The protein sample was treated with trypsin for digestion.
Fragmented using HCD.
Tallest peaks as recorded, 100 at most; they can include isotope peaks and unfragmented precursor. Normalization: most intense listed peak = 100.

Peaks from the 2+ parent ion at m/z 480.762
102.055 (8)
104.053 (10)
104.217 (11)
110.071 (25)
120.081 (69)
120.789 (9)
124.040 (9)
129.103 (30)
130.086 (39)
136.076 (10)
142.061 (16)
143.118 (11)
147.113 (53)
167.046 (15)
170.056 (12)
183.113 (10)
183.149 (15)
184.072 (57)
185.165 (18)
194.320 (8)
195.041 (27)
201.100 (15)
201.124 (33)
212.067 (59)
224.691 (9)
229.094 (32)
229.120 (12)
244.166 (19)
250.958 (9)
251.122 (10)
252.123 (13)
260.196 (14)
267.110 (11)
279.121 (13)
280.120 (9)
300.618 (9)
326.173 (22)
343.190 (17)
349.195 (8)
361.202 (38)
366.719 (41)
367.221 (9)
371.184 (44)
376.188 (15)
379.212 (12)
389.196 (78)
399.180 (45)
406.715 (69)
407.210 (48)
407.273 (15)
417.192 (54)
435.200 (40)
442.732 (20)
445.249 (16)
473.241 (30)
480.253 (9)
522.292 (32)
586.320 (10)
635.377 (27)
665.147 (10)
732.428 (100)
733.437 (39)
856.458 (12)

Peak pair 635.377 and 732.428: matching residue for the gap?
Measured gap 97.051 versus residue mass 97.053: a match to proline (P).

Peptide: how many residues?
Length: 8 residues.

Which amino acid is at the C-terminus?
Lysine (K)

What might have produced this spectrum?
  NNPLDFLK (firm, 99%)

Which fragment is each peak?
732.428 = y6 | 120.081 = imm(F) | 212.067 = b2-NH3 | 147.113 = y1 | 366.719 = y6++ | 733.437 = y6 iso1 | 130.086 = y1-NH3 | 229.094 = b2 | 522.292 = y4 | 129.103 = y1-H2O | 473.241 = int(PLDF) | 635.377 = y5 | 326.173 = int(PLD) | 376.188 = int(LDF) | 201.100 = a2 | 260.196 = y2 | 367.221 = y6++ iso1

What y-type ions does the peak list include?
y1, y2, y4, y5 and y6.

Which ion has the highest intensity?
Peak m/z 732.428 -> y6: the last 6 residues (PLDFLK), charge 1+.

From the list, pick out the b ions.
b2.